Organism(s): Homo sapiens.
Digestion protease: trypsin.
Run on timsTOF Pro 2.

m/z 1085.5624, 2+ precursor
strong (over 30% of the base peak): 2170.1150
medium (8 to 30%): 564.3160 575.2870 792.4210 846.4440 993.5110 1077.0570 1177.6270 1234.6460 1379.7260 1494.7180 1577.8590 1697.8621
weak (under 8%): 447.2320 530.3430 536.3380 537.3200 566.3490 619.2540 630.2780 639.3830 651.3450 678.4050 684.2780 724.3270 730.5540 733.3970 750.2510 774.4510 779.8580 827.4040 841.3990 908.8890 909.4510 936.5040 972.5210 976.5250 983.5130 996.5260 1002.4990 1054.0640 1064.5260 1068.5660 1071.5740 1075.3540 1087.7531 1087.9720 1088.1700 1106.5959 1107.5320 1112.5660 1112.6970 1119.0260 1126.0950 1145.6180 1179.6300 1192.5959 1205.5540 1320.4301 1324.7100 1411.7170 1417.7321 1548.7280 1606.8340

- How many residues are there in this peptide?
  It has 21 residues.

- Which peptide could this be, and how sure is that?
    FGFIVIDGSGALFGTLQGNTR, 99%

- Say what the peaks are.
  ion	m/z
y4	447.23
y5 +Q	575.29
y8 +GTL	846.44
y10 +LF	1106.60
y12 +GA	1234.65
y16	1606.83
y19(2+) +FIV	983.51
b5	564.32
b7 +ID	792.42
b10 +GSG	993.51
b11 +A	1064.53
b12 +L	1177.63
b13 +F	1324.71
b16-18	1577.86
prec-17(2+)	1077.06

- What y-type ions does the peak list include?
  y4, y5, y8, y10, y12, y16 and y19.

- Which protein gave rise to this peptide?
  Eukaryotic peptide chain release factor subunit 1 (ETF1, P62495), residues 146 to 166.

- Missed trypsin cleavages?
  Zero.

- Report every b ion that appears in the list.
  b5, b7, b10, b11, b12 and b13.